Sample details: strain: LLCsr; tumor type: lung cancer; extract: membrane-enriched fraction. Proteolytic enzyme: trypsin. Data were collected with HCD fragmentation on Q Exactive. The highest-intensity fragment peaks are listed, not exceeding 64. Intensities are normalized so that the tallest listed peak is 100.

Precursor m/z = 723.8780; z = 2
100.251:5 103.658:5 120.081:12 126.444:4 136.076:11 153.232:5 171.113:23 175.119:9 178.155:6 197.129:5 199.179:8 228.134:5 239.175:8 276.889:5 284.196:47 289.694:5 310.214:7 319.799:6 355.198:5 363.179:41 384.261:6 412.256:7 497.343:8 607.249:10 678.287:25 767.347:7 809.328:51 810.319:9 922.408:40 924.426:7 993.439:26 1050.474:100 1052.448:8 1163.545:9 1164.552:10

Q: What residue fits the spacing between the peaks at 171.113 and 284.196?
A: gap=113.083; residue=leucine or isoleucine (L/I); residue mass=113.084

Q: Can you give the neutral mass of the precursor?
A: In daltons, 1445.741, from (m/z − 1.00728) × 2.

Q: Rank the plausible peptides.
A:
1. LGLLGALMAEDGMR: 99%

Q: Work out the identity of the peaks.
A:
ion	m/z
b2	171.113
y1	175.119
b3	284.196
y3	363.179
y5	607.249
y6	678.287
y7	809.328
y8	922.408
y9	993.439
y10	1050.474
y11	1163.545
y11+i	1164.552

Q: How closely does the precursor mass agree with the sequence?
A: Referenced to the computed m/z of 723.8758, the error is +3.0 ppm.